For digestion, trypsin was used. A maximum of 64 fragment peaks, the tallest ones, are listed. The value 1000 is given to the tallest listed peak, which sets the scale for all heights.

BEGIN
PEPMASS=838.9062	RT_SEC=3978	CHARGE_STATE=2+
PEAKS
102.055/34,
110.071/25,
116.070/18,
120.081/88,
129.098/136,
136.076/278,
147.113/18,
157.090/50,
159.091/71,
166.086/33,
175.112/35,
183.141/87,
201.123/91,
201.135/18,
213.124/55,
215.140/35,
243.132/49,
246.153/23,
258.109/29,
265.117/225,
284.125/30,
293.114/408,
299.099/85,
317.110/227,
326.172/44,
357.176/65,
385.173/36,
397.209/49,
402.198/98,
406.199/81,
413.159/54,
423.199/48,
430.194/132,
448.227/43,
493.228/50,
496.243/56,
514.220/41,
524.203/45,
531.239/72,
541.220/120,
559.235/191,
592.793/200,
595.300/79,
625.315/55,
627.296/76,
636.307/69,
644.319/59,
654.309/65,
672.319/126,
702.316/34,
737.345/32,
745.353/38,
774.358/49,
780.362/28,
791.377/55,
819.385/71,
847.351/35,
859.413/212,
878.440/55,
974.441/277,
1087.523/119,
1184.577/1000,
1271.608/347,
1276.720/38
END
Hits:
1) YELSPLDTYFAMAR (0.99)
Error: +3.7 ppm | Matched intensity: 59% | Cleavages seen: 8 of 13 | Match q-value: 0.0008 | Precursor neutral mass: 1675.798 Da
Annotated peaks: immonium E (102.06), immonium F (120.08), immonium Y (136.08), LS internal (201.12), EL-CO internal (215.14), EL internal (243.13), y2 (246.15), a2 (265.12), b2 (293.11), PLD internal (326.17), b3 (406.20), b4 (493.23), y10^2 (592.79), y5 (595.30), y11-H2O^2 (627.30), y11^2 (636.31), PLDTYF internal (737.35), y7 (859.41), y8 (974.44), y9 (1087.52), y10 (1184.58), y11 (1271.61)